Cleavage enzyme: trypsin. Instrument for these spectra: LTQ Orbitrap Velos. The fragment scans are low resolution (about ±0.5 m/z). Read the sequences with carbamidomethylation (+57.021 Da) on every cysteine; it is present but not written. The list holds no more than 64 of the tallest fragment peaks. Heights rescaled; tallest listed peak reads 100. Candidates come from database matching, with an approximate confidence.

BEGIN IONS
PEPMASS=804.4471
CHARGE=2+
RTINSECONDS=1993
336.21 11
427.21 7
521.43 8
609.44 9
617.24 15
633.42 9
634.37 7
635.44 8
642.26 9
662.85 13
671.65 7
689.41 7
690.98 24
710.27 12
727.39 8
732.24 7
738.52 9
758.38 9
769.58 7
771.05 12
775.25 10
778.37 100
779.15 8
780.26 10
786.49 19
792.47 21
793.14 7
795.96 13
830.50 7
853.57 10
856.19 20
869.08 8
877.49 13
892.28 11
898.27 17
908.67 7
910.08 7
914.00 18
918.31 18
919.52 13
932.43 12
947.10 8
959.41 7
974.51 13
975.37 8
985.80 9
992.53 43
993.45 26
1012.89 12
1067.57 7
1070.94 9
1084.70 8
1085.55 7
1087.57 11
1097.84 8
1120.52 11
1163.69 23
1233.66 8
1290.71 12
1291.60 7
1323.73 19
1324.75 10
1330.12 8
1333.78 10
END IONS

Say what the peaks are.
521.43,y4
690.98,y11^2
877.49,y7
974.51,b8
975.37,b8 iso1
992.53,y8
993.45,y8 iso1
1087.57,b9
1120.52,y9
1233.66,y10
1333.78,b11

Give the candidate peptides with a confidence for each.
NIFLKDQDIFVQK [almost certain, 99%]

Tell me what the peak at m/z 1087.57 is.
The signal at m/z 1087.57 is annotated b9: the first 9 residues (NIFLKDQDI), charge 1+.

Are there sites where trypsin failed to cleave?
Yes, 1; the enzyme did not cut after K5.

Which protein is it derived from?
Biliverdin reductase A (Blvra, P46844), residues 248 to 260.